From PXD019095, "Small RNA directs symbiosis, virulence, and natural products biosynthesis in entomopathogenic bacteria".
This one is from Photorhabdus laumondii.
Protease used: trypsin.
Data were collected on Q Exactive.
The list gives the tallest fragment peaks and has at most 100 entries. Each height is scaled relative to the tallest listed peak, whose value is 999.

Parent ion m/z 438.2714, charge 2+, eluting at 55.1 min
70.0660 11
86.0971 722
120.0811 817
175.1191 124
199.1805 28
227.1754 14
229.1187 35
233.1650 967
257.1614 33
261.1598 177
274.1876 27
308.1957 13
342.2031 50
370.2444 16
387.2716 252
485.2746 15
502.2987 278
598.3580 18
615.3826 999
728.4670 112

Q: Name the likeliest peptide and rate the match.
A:
1) FIIDLVR, 99%

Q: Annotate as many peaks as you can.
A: {"imm(L/I)": 86.0971, "imm(F)": 120.0811, "y1": 175.1191, "II-CO internal": 199.1805, "II internal": 227.1754, "ID internal": 229.1187, "a2": 233.1650, "y2-NH3": 257.1614, "b2": 261.1598, "y2": 274.1876, "y5++": 308.1957, "IID internal": 342.2031, "y3-NH3": 370.2444, "y3": 387.2716, "y4-NH3": 485.2746, "y4": 502.2987, "y5-NH3": 598.3580, "y5": 615.3826, "y6": 728.4670}